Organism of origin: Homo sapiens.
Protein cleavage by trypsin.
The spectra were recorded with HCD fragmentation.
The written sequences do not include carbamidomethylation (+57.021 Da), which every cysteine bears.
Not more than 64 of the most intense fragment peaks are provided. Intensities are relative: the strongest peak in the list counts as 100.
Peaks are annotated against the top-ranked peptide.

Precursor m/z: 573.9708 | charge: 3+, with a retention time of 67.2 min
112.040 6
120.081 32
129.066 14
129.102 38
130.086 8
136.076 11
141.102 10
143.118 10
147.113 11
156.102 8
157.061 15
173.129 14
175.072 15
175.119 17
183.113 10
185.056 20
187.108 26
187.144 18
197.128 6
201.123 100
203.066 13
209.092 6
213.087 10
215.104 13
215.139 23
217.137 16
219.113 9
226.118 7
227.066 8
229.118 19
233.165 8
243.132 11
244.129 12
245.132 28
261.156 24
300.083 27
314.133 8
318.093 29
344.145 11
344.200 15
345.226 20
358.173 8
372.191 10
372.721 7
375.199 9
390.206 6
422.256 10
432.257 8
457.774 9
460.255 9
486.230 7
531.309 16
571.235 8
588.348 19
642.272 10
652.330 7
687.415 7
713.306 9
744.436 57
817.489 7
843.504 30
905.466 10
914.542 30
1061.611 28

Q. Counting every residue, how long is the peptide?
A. 16 residues in total.

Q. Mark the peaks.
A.
y1 175.119
y3 345.226
y4 460.255
y5 588.348
y6 687.415
y7 744.436
y7++ 372.721
y8 843.504
y8++ 422.256
y9 914.542
y9++ 457.774
y10 1061.611
y10++ 531.309
b2 203.066
b3 318.093
b2-H2O 185.056
b3-H2O 300.083
a2 175.072
DVE internal 344.145
imm. F 120.081

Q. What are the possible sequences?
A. N(+0.98)SDVEIFAVGVKDAVR (very high)

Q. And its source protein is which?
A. Collagen alpha-1(XII) chain (COL12A1, Q99715), residues 566 to 581.

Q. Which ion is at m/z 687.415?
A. That peak, m/z 687.415, is y6: the last 6 residues (VKDAVR), charge 1+.